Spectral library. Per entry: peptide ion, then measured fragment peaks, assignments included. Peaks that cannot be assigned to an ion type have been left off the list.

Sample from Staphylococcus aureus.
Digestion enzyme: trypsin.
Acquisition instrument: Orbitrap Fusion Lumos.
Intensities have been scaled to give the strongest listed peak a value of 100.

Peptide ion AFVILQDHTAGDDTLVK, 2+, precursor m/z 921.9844
120.081 6 imm F
129.102 12 y1-H2O
130.086 10 y1-NH3
147.113 19 y1
191.118 24 a2
219.113 76 b2
246.181 27 y2
318.181 100 b3
403.270 12 a4
431.265 35 b4
460.313 14 y4
482.199 5 int. QDHT
544.349 10 b5
575.340 12 y5
650.310 5 y12(2+)
747.388 15 y7
818.421 25 y8
896.496 5 a8
919.472 32 y9
924.503 5 b8
1038.507 11 y10-H2O
1056.525 48 y10
1096.567 8 b10
1153.526 13 y11-H2O
1171.553 43 y11
1268.616 12 b12
1281.598 13 y12-H2O
1282.585 32 y12-NH3
1299.609 34 y12
1383.644 25 b13
1394.698 7 y13-H2O
1412.692 76 y13
1466.680 35 b14-H2O
1484.686 38 b14
1507.794 6 y14-H2O
1525.771 45 y14
1569.777 7 a15
1579.770 12 b15-H2O
1597.756 20 b15
1624.840 6 y15
1696.836 5 b16
1842.955 34 prec
Reliability: very high